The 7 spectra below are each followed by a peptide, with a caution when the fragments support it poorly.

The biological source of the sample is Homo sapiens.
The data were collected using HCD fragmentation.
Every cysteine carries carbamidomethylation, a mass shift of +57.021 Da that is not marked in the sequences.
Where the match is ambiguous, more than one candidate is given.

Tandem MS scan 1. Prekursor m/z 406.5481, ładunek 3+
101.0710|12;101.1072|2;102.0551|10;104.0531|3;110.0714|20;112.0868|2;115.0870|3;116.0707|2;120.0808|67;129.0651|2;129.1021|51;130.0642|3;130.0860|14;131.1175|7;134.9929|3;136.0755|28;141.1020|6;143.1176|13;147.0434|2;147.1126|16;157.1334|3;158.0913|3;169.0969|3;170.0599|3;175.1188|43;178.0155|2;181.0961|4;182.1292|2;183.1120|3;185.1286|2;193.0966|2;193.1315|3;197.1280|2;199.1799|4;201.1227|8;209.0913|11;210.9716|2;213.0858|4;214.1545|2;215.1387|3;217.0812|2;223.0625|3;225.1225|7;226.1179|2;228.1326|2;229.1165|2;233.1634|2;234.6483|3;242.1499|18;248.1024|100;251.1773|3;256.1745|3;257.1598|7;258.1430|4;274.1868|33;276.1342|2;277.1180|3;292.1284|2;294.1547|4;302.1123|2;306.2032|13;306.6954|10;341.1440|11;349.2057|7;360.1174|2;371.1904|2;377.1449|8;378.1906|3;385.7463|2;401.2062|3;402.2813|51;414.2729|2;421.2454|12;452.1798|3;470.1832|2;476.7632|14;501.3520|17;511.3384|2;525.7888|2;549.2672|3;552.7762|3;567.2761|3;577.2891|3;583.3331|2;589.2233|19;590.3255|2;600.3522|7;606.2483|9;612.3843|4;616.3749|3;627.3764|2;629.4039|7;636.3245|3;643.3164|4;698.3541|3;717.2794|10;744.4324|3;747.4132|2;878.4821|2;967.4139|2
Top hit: [Carbamyl]-GFEPDQVKVR
P(correct): 99%
Explained intensity: 55%
Bond coverage: 8 of 9
Protein: Outer dense fiber protein 1 (ODF1, Q14990)
Organism: Homo sapiens
Peak labels:
248.1024: b2+
120.0808: immonium F
402.2813: y3+
175.1188: y1+
274.1868: y2+
589.2233: b5+
501.3520: y4+
476.7632: y8-H2O++
101.0710: immonium Q
421.2454: y7++
341.1440: internal PDQ
306.6954: y5-NH3++
102.0551: immonium E
717.2794: b6+
377.1449: b3+
629.4039: y5+
257.1598: y2-NH3+
213.0858: internal PD
612.3843: y5-NH3+
277.1180: internal FE
158.0913: y1-NH3+
744.4324: y6+
251.1773: y4++
193.1315: y3-NH3++
256.1745: y2-H2O+
228.1326: internal QV
112.0868: immonium R-NH3
101.1072: immonium K
470.1832: internal EPDQ

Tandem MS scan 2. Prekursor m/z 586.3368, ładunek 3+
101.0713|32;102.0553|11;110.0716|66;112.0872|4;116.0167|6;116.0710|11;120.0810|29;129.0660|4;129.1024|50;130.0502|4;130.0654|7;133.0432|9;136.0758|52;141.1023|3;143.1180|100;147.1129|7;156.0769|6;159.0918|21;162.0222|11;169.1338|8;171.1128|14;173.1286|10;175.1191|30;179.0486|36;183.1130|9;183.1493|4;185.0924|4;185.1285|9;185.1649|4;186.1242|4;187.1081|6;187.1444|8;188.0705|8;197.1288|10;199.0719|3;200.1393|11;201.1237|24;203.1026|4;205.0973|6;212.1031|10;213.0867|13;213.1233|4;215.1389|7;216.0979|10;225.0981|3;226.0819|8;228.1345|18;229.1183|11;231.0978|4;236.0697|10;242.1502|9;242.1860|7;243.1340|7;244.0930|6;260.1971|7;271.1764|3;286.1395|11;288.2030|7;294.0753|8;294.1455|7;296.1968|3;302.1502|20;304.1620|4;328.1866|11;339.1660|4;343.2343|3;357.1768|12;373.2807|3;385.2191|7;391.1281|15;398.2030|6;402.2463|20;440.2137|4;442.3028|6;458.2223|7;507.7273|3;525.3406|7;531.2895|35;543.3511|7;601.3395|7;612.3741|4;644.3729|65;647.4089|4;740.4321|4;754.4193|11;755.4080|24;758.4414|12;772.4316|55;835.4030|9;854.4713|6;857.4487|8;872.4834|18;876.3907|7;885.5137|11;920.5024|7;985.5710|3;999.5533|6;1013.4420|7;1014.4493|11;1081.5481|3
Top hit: LYLINSPVVRAENLR
P(correct): 35%
Not ruled out: [Carbamyl]-VQMKTIQLKLENIR (confidence 20%)
More than one sequence is compatible with the scan.
Peak labels, taking the likeliest candidate:
136.0758: immonium Y
531.2895: y4+
175.1191: y1+
402.2463: y3+
102.0553: immonium E
288.2030: y2+
385.2191: y3-NH3+
112.0872: immonium R-NH3
271.1764: y2-NH3+
Likely co-fragmented peptide: GIDLQTIHSRELPDC, 3+, precursor 585.29. Ions: b2+ 171.1128, y1+ 179.0486, b3+ 286.1395, y2+ 294.0753, y3+ 391.1281, y7+ 876.3907, y8+ 1013.4420

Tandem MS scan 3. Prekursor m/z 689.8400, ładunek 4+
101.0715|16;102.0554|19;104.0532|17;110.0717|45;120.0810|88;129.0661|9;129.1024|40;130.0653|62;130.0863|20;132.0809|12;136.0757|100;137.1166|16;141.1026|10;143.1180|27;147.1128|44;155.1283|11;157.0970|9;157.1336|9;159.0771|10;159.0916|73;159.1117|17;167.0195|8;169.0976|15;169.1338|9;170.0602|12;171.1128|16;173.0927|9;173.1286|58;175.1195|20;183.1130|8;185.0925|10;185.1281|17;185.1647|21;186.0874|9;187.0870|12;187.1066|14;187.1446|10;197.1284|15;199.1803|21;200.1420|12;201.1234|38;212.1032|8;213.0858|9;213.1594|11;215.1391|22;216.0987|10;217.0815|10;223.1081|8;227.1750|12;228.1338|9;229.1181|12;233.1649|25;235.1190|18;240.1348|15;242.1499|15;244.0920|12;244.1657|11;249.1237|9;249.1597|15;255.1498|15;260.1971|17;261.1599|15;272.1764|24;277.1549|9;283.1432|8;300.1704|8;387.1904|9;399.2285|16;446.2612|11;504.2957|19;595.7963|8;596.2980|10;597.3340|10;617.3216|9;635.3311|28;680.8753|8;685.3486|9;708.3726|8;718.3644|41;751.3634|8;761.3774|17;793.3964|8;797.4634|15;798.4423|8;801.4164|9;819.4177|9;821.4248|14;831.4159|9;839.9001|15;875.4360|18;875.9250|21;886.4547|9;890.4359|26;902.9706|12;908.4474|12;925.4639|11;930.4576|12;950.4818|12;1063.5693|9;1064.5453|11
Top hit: HPAVVMWSVANEPASHLESAGYYLK
P(correct): 99%
Explained intensity: 34%
Bond coverage: 11 of 24
Protein: Beta-glucuronidase (GUSB, P08236)
Organism: Homo sapiens
Peak labels:
136.0757: immonium Y
159.0916: immonium W
110.0717: immonium H
147.1128: y1+
718.3644: y13++
129.1024: y1-H2O+
635.3311: b6+
890.4359: b8-H2O+
130.0863: y1-NH3+
504.2957: b5+
102.0554: immonium E
875.4360: y16++
235.1190: b2+
260.1971: y2+
104.0532: immonium M
839.9001: y15++
908.4474: b8+
930.4576: y8+
216.0987: internal SAG
801.4164: y7+
685.3486: parent-H2O++++
617.3216: b6-H2O+

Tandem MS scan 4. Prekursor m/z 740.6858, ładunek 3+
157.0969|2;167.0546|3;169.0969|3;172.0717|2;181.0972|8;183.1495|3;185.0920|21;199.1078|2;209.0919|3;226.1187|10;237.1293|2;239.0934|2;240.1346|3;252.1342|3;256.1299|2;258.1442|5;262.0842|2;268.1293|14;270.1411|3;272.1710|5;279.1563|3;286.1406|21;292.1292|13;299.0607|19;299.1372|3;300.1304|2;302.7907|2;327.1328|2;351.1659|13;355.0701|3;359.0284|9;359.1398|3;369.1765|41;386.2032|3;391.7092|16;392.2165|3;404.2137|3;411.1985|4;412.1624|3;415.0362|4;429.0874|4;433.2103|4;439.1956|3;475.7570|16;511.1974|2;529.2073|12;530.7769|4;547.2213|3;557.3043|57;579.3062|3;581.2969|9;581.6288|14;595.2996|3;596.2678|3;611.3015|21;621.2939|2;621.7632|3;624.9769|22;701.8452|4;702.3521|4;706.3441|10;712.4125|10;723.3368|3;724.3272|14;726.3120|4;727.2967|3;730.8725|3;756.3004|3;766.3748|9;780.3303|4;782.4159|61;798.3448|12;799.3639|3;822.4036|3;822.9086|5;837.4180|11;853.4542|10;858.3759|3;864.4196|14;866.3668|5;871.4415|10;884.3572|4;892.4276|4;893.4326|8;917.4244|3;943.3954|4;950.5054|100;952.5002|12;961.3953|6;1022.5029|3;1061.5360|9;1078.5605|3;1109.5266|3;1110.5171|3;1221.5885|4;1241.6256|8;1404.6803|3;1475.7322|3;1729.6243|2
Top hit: [Acetyl]-AATTCPTAYYQPAPQPGQQK
P(correct): 99%
Explained intensity: 61%
Bond coverage: 12 of 19
Protein: Transcription cofactor vestigial-like protein 3 (VGLL3, A8MV65)
Organism: Homo sapiens
Peak labels:
950.5054: y9+
782.4159: y7+
557.3043: y5+
369.1765: b4-H2O+
286.1406: b3+
185.0920: b2+
391.7092: y7++
475.7570: y9++
724.3272: internal PTAYYQ
268.1293: b3-H2O+
292.1292: internal YQ
529.2073: b5-H2O+
798.3448: b8-H2O+
837.4180: y15++
853.4542: y8+
226.1187: internal QP
1061.5360: y10-NH3+
181.0972: internal PT-H2O
1241.6256: y11+
258.1442: a3+
433.2103: internal PTAY
411.1985: internal QPGQ
1078.5605: y10+
1110.5171: parent++
169.0969: internal PA
386.2032: y3-NH3+
279.1563: y5++
917.4244: y16++
1404.6803: y12+
1475.7322: y13+
359.1398: internal TCP
299.1372: internal YY-CO
596.2678: internal PTAYY
547.2213: b5+
327.1328: internal YY
199.1078: internal PT
157.0969: a2+
262.0842: internal TC

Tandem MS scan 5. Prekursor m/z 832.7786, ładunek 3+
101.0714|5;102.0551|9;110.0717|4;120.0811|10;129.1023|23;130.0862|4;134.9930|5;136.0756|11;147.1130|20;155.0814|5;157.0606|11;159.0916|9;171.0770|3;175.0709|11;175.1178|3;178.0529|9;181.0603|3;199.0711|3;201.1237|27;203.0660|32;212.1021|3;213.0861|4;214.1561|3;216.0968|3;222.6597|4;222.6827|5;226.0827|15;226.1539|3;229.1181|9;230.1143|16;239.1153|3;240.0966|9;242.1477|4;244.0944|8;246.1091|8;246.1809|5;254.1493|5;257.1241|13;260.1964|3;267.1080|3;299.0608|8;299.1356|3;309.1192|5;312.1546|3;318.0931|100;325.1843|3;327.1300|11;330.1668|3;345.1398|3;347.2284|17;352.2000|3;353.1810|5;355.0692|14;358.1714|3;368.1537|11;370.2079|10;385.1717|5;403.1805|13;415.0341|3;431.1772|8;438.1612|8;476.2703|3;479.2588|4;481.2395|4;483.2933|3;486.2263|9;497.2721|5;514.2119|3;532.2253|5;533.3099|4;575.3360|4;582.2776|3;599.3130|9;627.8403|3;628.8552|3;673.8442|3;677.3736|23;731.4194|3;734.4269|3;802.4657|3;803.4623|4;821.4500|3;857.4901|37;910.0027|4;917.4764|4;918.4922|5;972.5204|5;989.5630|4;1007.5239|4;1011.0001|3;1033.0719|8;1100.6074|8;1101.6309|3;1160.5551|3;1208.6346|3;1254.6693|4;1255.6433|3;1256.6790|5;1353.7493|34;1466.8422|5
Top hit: SDDITQQQLLPGVKDPNLWTVK via the M+1 peak
P(correct): 90%
Explained intensity: 63%
Bond coverage: 14 of 21
Protein: Transcription elongation factor SPT5 (SUPT5H, O00267)
Organism: Homo sapiens
Peak labels:
318.0931: b3+
857.4901: y7+
1353.7493: y12+
203.0660: b2+
201.1237: internal TV
129.1023: y1-H2O+
677.3736: y12++
147.1130: y1+
347.2284: y3+
230.1143: internal TQ
257.1241: internal QQ
403.1805: a4+
327.1300: internal DPN
175.0709: a2+
370.2079: internal QQL
229.1181: internal DI
159.0916: immonium W
1033.0719: y18++
1100.6074: y9+
431.1772: b4+
972.5204: y8+
246.1809: y2+
532.2253: b5+
497.2721: internal PGVKD
155.0814: internal PG
1466.8422: y13+
101.0714: immonium Q
254.1493: internal PGV
533.3099: y4+
130.0862: y1-NH3+
910.0027: y16-NH3++
213.0861: internal DP
242.1477: internal QL
325.1843: internal PNL
212.1021: internal PN
358.1714: internal TQQ
330.1668: internal DIT
312.1546: internal DIT-H2O
514.2119: b5-H2O+
483.2933: internal QQLL
628.8552: y11++
214.1561: internal QL-CO

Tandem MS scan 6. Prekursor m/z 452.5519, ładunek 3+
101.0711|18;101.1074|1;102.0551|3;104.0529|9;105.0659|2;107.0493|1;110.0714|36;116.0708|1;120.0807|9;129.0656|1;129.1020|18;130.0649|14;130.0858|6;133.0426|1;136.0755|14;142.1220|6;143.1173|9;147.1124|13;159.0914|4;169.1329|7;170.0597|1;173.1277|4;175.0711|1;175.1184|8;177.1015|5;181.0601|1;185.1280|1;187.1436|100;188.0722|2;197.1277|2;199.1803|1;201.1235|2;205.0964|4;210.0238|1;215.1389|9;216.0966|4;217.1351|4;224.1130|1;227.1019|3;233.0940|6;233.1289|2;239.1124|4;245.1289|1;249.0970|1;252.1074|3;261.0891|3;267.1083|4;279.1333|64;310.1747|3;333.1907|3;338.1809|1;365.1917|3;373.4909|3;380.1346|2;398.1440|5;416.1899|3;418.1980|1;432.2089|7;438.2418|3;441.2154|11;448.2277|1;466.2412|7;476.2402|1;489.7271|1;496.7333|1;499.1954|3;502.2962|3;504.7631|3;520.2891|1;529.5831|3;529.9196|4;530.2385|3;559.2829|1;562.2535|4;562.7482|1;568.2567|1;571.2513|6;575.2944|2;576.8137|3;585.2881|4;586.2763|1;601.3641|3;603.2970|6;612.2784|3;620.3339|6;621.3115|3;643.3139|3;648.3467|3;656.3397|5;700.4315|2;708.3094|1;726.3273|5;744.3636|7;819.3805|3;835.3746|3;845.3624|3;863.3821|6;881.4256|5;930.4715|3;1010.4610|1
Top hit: TIMEHTLNHPY
P(correct): 99%
Explained intensity: 56%
Bond coverage: 8 of 10
Peak labels:
187.1436: a2+
279.1333: y2+
110.0714: immonium H
136.0755: immonium Y
441.2154: y7++
104.0529: immonium M
215.1389: b2+
466.2412: internal HTLN
432.2089: y7-H2O++
744.3636: y6+
233.0940: internal ME-CO
571.2513: y9++
881.4256: y7+
239.1124: internal HT
267.1083: internal EH
217.1351: internal IM-CO
562.2535: y9-H2O++
499.1954: internal MEHT
261.0891: internal ME
252.1074: internal NH
643.3139: y5+
530.2385: y4+
365.1917: internal LNH
612.2784: b5+
102.0551: immonium E
416.1899: y3+
197.1277: b2-H2O+
249.0970: internal EH-H2O
1010.4610: y8+
224.1130: internal NH-CO
245.1289: internal IM
562.7482: y9-NH3++
496.7333: y8-H2O++

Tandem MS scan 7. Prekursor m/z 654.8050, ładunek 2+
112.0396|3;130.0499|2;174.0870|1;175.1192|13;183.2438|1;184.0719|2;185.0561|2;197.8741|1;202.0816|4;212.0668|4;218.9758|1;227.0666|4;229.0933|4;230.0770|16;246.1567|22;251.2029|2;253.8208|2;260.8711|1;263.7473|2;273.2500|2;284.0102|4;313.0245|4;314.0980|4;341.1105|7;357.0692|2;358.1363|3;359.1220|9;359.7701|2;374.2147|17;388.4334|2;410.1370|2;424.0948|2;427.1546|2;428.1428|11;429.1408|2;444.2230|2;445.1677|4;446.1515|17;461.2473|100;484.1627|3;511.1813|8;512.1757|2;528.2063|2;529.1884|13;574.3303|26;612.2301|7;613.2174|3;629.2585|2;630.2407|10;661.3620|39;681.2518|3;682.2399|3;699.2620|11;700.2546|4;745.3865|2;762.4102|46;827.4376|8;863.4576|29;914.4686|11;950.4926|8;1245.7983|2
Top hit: [Carbamyl]-SNNSTTSISQAR
P(correct): 90%
Explained intensity: 60%
Bond coverage: 9 of 11
Protein: Guanine nucleotide-binding protein G(I)/G(S)/G(O) subunit gamma-4 (GNG4, P50150)
Organism: Homo sapiens
Peak labels:
461.2473: y4+
762.4102: y7+
661.3620: y6+
863.4576: y8+
574.3303: y5+
246.1567: y2+
374.2147: y3+
175.1192: y1+
950.4926: y9+
229.0933: internal NN
202.0816: internal NS
745.3865: y7-NH3+
184.0719: internal NS-H2O
429.1408: b4-NH3+
444.2230: y4-NH3+
174.0870: internal NS-CO